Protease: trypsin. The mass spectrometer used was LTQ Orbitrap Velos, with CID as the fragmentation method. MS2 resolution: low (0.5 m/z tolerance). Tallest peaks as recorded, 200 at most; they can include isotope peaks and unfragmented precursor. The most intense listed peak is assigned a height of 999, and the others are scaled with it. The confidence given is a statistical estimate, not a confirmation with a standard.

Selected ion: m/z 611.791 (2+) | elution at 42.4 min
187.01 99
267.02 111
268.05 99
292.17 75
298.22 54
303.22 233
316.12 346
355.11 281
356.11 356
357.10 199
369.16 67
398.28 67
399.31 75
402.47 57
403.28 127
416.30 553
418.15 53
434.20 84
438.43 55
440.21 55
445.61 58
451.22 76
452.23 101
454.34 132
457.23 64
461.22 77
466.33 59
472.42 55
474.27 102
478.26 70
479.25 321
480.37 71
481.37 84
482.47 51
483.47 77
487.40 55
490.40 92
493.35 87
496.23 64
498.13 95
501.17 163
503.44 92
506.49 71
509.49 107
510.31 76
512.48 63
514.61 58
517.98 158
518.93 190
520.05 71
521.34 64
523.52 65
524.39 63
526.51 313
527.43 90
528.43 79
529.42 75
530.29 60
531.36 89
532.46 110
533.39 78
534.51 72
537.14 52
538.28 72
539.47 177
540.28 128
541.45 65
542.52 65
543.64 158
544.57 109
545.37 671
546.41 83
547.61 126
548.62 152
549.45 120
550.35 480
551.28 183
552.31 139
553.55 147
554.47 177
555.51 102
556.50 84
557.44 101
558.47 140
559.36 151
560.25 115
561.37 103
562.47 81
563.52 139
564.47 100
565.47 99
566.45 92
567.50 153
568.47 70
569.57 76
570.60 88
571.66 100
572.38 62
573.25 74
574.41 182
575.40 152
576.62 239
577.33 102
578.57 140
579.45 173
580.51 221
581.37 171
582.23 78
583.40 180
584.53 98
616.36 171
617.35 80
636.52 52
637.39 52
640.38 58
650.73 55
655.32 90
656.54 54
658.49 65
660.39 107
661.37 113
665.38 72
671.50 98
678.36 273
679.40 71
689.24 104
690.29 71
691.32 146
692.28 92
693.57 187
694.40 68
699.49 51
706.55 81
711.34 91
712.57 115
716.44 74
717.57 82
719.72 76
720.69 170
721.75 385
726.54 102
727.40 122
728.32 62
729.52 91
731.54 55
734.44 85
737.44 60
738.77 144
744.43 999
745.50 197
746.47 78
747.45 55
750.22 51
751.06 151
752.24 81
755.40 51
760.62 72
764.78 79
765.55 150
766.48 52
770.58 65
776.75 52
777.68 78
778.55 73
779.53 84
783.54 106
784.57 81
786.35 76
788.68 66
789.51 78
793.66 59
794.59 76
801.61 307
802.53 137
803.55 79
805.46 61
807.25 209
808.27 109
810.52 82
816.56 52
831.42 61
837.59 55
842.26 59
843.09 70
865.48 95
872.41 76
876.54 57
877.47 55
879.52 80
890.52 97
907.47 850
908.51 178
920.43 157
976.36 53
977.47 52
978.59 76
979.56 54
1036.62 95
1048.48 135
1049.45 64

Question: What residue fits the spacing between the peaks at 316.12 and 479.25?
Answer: Delta = 163.13; match: tyrosine (Y) (residue mass 163.06).

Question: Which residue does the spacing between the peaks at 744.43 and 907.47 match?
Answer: They sit 163.04 apart, and that matches tyrosine (Y) (residue mass 163.06).

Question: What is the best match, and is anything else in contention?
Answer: DAEYQAELQR [confident, 99%]

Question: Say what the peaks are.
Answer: 187.01 = b(2); 298.22 = b(3)-H2O; 303.22 = y(2); 316.12 = b(3); 398.28 = y(3)-H2O; 399.31 = y(3)-NH3; 416.30 = y(3); 451.22 = a(4); 461.22 = b(4)-H2O; 479.25 = b(4); 480.37 = b(4) M+1; 545.37 = y(4); 546.41 = y(4) M+1; 616.36 = y(5); 617.35 = y(5) M+1; 678.36 = b(6); 679.40 = b(6) M+1; 744.43 = y(6); 745.50 = y(6) M+1; 907.47 = y(7); 908.51 = y(7) M+1; 920.43 = b(8); 1036.62 = y(8); 1048.48 = b(9); 1049.45 = b(9) M+1

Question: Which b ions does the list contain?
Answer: b2, b3, b4, b6, b8 and b9.

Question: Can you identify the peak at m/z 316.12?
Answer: m/z: 316.12 | Ion: b(3) | Description: the first 3 residues (DAE), charge 1+